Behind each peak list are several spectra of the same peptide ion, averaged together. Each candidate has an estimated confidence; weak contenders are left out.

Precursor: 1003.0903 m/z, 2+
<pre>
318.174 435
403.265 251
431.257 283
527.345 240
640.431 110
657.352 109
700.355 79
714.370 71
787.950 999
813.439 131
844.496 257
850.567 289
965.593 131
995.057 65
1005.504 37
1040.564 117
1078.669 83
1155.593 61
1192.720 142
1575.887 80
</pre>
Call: LGFIPEGVNLDPILPVLAK (0.99)
Modified residues: none; Molecular formula: C96H157N21O25; Monoisotopic mass: 2004.1659 Da
Peak identities: y(15)^2 (787.95), b(3) (318.17), y(8) (850.57), b(4) (431.26), y(16)^2 (844.50), a(4) (403.27), y(5) (527.35), y(11) (1192.72), y(9) (965.59), b(8) (813.44), b(10) (1040.56), y(6) (640.43), b(6) (657.35), y(10) (1078.67), b(15) (1575.89), b(7) (714.37), b(11) (1155.59)

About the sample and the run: Biological source: Zea mays. Fragmented using CID.